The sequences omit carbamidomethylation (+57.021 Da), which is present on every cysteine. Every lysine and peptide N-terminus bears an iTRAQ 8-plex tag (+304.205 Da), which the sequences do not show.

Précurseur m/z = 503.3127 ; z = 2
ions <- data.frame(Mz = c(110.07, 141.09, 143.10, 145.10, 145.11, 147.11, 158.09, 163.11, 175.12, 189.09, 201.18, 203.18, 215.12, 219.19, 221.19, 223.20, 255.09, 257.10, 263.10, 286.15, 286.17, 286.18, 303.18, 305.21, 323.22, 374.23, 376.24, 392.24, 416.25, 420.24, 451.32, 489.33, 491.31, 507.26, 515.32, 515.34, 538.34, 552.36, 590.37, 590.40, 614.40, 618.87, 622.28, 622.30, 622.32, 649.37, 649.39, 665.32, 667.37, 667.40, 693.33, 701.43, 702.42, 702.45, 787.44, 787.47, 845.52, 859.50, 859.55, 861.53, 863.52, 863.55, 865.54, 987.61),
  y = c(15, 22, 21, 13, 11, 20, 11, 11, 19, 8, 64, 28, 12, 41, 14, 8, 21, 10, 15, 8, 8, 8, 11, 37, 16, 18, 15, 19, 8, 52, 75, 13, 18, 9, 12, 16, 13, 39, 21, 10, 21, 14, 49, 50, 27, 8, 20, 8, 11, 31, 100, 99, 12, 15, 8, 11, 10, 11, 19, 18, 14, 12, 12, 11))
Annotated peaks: y1 175.12, y3 303.18, y6 614.40, b1 392.24, b2 491.31, b3 590.37, y1-NH3 158.09, y2-NH3 215.12, y3-NH3 286.15, cleaved tag 305.21
Potential peptides:
* SVVLAGR, probability 90%
Mods: only the fixed ones
Formula: C37[13C]7H80N13[15N]O12
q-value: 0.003
Residues whose order the peaks leave open: A5-G6

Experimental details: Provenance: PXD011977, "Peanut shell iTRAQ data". The sample derives from Arachis hypogaea. Sample conditions: run type: fraction series; material: shell; extract: high-pH reversed-phase peptide fraction; itraq channels: mixed treatment conditions. Proteins were cut into peptides with trypsin. For these measurements the instrument was TripleTOF 5600.